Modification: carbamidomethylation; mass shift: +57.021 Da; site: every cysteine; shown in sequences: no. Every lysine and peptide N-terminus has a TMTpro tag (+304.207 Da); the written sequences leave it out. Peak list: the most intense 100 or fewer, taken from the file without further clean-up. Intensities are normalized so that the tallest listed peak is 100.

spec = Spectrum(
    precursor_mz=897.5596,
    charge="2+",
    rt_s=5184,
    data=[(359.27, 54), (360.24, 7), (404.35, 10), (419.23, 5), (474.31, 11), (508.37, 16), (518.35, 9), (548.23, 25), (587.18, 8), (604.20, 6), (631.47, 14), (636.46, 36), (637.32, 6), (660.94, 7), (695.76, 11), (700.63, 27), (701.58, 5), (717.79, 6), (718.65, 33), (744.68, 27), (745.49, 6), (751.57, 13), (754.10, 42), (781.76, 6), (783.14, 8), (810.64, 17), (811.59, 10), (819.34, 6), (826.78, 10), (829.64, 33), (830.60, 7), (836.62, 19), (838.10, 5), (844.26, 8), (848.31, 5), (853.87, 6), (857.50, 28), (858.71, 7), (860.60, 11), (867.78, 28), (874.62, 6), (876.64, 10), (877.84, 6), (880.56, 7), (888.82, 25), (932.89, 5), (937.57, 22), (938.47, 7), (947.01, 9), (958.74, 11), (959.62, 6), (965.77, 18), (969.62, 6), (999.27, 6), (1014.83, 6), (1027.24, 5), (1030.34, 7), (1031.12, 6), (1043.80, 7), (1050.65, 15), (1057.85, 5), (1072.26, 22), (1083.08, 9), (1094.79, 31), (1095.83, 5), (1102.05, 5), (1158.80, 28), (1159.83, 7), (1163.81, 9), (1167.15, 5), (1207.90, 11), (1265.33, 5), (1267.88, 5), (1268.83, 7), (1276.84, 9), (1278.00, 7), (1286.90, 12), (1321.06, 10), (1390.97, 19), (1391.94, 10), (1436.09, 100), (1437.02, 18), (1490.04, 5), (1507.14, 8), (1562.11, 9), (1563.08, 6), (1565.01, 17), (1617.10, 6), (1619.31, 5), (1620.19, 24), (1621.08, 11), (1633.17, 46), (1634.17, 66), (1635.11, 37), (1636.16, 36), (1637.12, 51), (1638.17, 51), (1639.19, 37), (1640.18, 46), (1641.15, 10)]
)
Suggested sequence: VKEEIIDAIR
Reliability: 99%
Not ruled out: none
Modifications: only the fixed ones
Elemental formula: C68[13C]14H142N16[15N]4O23
Bond coverage: 9 of 9
Source protein: Ena/VASP-like protein (EVL, Q9UI08)
Location: 398-407
Species: Homo sapiens
Measured neutral mass: 1793.105 Da
Order taken from the database: none
Assigned peaks:
y3 +AIR 359.27
y4 +D 474.31
y6 +II 700.63
y7 +E 829.64
y8 +E 958.74
y9 +K 1390.97
b1 +V 404.35
b2 +K 836.62
b3 +E 965.77
b4 +E 1094.79
b5 +I 1207.90
b6 +I 1321.06
b7 +D 1436.09
b7²⁺ 718.65
b8 +A 1507.14
b8²⁺ 754.10
b9 +I 1620.19
b9²⁺ 810.64
b8-NH3 1490.04
precursor-H2O²⁺ 888.82
y3+i 360.24
y6+i 701.58
y7+i 830.60
y8+i 959.62
b4+i 1095.83
y9+i 1391.94
b7+i 1437.02
b9+i 1621.08

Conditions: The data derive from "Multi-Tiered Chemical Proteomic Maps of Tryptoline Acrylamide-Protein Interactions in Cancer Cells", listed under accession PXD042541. organism=Homo sapiens. Sample details: strain: Ramos; material: cells. Protease for the digest: trypsin. MS/MS fragmentation: CID. Low-resolution MS/MS; allow 0.5 m/z on fragment masses.